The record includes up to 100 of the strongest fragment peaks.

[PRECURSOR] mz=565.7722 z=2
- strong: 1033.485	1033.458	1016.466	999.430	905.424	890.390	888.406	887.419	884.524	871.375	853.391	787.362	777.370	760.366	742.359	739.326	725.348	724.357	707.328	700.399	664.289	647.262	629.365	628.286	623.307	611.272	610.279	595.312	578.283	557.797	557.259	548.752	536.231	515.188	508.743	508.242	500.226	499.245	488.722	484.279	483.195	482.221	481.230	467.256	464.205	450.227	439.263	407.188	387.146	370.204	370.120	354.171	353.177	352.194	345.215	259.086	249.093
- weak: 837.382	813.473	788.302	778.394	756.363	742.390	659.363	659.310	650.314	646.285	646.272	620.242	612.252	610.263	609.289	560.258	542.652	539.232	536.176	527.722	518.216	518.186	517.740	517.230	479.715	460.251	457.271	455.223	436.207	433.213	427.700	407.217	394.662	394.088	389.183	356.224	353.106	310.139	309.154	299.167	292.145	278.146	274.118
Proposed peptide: PQQLQEEMK (prob. 99%)
Modifications: none
Molecular formula: C47H79N13O17S
Theoretical neutral mass: 1129.5438 Da
Precursor error: -12.3 ppm
Measured neutral mass: 1129.530 Da
Order not fixed by the main ion series: M8-K9
Annotation: 259.086 = internal-EE; 278.146 = y2+; 354.171 = b3+; 370.204 = internal-QQL; 387.146 = internal-QEE; 389.183 = y3-H2O+; 407.188 = y3+; 439.263 = a4+; 450.227 = b4-NH3+; 467.256 = b4+; 499.245 = internal-QLQE; 500.226 = internal-LQEE; 508.242 = y8-H2O++; 518.186 = internal-QEEM; 518.216 = y4-H2O+; 536.231 = y4+; 557.259 = prec-NH3++; 578.283 = b5-NH3+; 595.312 = b5+; 646.285 = y5-H2O+; 647.262 = y5-NH3+; 664.289 = y5+; 707.328 = b6-NH3+; 724.357 = b6+; 777.370 = y6+; 853.391 = b7+; 887.419 = y7-H2O+; 888.406 = y7-NH3+; 905.424 = y7+; 1016.466 = y8-NH3+; 1033.485 = y8+

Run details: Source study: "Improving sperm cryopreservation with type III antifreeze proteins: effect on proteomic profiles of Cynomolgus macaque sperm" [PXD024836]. Experimental condition: organism: Macaca fascicularis; material: sperm. Digested with trypsin. The data come from timsTOF Pro.